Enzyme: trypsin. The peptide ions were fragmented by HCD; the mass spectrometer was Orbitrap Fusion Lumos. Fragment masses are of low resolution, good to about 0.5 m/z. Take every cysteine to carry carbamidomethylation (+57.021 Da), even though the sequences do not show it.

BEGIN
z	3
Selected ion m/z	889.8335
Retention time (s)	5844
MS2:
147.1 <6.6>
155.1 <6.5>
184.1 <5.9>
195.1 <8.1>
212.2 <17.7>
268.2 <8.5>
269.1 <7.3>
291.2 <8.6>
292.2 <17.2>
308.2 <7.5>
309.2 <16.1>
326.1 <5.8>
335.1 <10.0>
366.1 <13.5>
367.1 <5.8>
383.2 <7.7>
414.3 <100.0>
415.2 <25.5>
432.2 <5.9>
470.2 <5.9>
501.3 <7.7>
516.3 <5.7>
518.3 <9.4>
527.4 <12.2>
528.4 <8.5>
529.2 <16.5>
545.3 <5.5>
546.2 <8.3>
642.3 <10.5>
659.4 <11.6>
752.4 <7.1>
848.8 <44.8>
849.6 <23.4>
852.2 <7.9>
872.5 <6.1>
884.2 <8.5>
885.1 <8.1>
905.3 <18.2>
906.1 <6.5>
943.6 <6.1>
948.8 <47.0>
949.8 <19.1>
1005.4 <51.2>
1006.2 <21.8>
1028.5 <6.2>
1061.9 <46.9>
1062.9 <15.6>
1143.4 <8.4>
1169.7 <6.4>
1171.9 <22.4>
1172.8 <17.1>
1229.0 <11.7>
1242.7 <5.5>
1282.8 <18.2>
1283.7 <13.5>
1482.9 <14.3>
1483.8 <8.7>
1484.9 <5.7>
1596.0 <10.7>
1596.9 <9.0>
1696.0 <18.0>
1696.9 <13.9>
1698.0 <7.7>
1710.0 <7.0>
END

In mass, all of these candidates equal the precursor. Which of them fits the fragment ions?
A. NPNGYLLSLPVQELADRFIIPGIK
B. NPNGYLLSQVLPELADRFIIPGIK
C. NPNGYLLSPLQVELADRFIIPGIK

Select A (NPNGYLLSLPVQELADRFIIPGIK).

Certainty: 99%
Peak labels: 414.3 -> y4, 1005.4 -> y18++, 948.8 -> y17++, 1061.9 -> y19++, 848.8 -> y15++, 415.2 -> y4 13C, 1171.9 -> y21++, 905.3 -> y16++, 1696.0 -> y15, 212.2 -> b2, 529.2 -> b5-NH3, 309.2 -> b3-NH3, 1482.9 -> y13-NH3, 1696.9 -> y15 13C, 366.1 -> b4-NH3, 527.4 -> y5, 1229.0 -> y22++, 659.4 -> b6, 642.3 -> b6-NH3, 518.3 -> a5, 1483.8 -> y13-NH3 13C, 884.2 -> precursor-H2O+++, 1143.4 -> y20++, 546.2 -> b5, 195.1 -> b2-NH3, 852.2 -> y23+++, 383.2 -> b4, 308.2 -> b3-H2O, 147.1 -> y1, 943.6 -> y8, 184.1 -> a2, 326.1 -> b3, 1242.7 -> y11